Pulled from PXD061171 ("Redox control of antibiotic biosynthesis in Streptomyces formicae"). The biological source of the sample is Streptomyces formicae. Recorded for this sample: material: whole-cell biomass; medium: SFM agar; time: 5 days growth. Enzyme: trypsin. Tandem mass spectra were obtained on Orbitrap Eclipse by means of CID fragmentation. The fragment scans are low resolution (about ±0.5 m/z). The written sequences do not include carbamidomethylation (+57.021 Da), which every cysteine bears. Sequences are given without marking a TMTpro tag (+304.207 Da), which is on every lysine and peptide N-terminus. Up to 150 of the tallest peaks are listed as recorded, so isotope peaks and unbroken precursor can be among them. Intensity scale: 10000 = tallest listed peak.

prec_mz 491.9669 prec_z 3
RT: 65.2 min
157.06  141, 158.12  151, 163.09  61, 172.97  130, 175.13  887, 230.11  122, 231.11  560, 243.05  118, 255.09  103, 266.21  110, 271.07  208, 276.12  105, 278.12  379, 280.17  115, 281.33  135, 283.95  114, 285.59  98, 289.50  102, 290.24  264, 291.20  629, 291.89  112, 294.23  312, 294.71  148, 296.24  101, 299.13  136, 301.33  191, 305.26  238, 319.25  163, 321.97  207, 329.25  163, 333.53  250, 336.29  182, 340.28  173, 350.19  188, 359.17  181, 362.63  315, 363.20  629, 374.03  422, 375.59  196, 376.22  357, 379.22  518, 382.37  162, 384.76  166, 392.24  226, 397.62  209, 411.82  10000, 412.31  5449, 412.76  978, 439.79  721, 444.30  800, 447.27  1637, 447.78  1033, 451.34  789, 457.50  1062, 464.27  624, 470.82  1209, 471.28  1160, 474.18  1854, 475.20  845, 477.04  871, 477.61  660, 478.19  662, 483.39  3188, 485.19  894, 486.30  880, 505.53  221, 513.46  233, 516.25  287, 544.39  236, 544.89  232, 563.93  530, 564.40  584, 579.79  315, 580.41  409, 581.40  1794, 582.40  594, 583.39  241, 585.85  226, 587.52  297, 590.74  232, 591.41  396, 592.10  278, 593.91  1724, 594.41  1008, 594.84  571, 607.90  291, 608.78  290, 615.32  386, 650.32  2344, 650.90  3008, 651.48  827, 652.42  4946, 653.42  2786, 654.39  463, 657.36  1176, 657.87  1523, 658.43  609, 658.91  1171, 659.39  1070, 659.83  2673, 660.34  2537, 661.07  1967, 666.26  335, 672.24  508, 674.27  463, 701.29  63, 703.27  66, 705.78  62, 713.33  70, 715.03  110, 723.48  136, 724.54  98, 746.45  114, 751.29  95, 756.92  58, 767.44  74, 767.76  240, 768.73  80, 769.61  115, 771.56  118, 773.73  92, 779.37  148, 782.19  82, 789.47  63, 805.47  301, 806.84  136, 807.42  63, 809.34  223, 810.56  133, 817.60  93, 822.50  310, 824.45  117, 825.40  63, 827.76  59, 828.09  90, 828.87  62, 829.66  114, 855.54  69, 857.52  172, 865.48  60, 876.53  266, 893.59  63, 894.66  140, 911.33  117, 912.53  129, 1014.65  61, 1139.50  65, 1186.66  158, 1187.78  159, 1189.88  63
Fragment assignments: 175.13 is y_1 | 581.40 is y_5 | 291.20 is y_5++ | 652.42 is y_6 | 822.50 is b_4 | 411.82 is b_4++ | 447.27 is b_5++ | 544.39 is b_7++ | 593.91 is b_8++ | 650.32 is b_9++ | 591.41 is b_2-NH3 | 805.47 is b_4-NH3 | 580.41 is a_2 | 582.40 is y_5 isotope | 653.42 is y_6 isotope
Candidate peptides:
#1 RFVDAPPVLR - 99%
Modifications: only the fixed ones; Formula: C62[13C]7H113N17[15N]2O16; Monoisotopic mass: 1472.8788 Da; Error: +0.0 ppm; Matched intensity: 32%; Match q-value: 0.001; Order not fixed by the main ion series: R1-D4